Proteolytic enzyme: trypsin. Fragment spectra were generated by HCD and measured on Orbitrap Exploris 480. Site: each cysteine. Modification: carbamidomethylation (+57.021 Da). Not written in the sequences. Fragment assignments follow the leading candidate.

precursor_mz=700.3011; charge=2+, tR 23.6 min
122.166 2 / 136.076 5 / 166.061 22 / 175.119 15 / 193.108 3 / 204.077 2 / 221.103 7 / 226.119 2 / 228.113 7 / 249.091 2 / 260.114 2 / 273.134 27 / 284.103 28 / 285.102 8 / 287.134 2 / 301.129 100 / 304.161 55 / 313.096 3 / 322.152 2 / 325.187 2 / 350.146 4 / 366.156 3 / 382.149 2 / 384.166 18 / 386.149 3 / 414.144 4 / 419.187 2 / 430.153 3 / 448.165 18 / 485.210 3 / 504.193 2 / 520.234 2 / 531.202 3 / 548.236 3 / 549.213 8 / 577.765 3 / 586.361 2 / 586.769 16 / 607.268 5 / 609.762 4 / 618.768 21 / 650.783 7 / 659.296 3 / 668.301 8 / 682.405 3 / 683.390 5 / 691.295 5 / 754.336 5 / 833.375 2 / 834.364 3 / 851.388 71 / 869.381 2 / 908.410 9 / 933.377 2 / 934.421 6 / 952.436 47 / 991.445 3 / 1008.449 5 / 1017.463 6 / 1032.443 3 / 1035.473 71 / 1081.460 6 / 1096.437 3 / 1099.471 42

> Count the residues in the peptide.
Residues: 11.

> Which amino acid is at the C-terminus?
R, that is, arginine.

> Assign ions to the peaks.
y1 +R 175.119, y2 +E 304.161, y3 +D 419.187, y4 +T 520.234, y5 +S 607.268, y6 +F 754.336, y7 +P 851.388, y8 +T 952.436, y9 +M[+15.9949] 1099.471, y10(2+) +H 618.768, b2 +YH 301.129, b3 +M[+15.9949] 448.165, b4 +T 549.213, b9 1096.437, y2-NH3 287.134, y7-H2O 833.375, y7-NH3 834.364, y8-H2O 934.421, y9-CH4SO 1035.473, y9-H2O 1081.460, y10-CH4SO(2+) 586.769, y10-H2O(2+) 609.762, b3-CH4SO 384.166, b3-H2O 430.153, b4-CH4SO 485.210, b4-H2O 531.202, b9-CH4SO 1032.443, a2 273.134, parent-CH4SO(2+) 668.301, parent-H2O(2+) 691.295, int M[+15.9949]T 249.091, int HM[+15.9949] 285.102, int HM[+15.9949]T 386.149, int PFSTD 548.236, imm Y 136.076

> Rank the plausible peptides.
YHM[+15.9949]TPFSTDER
ID confidence: 99%

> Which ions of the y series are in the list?
y1, y2, y3, y4, y5, y6, y7, y8, y9 and y10.

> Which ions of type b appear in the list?
b2, b3, b4 and b9.

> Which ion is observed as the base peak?
The signal at m/z 301.129 is annotated b2: the first 2 residues (YH), charge 1+.

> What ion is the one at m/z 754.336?
The ion y6 gives the peak at m/z 754.336; it corresponds to the last 6 residues (FSTDER), charge 1+.